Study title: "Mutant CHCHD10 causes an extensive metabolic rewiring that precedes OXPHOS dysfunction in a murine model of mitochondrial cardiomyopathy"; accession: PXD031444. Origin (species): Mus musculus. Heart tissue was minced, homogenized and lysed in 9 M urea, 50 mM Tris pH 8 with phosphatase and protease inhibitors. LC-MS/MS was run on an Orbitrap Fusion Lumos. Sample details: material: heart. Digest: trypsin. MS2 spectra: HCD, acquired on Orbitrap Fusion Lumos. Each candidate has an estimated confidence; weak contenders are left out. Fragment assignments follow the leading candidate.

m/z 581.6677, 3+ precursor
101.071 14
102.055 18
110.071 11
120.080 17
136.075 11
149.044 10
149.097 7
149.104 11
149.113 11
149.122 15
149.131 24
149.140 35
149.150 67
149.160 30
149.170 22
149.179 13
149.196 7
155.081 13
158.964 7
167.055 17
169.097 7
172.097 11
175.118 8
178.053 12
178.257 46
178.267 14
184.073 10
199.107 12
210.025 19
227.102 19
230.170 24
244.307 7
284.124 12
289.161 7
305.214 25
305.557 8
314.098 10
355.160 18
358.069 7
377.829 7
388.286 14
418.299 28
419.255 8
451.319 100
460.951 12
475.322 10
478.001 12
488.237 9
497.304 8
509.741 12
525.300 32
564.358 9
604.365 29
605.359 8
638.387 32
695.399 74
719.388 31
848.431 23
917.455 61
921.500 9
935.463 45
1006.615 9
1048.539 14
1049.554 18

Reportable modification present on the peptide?
Modified: yes (a TMTpro tag on the N-terminus and a TMTpro tag on K10).

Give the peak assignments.
y1 +K[TMTpro] (451.32); b1 +[TMTpro]-L (418.30); b2 +G (475.32); b3 +E (604.37); b4 +D (719.39); b5 +E (848.43); b6 +S (935.46); b7 +L (1048.54); b6-18 (917.46); imm(E) (102.06); whole tag (305.21)

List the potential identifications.
[TMTpro]-LGEDESLLMK[TMTpro]
Chance of being right: 0.99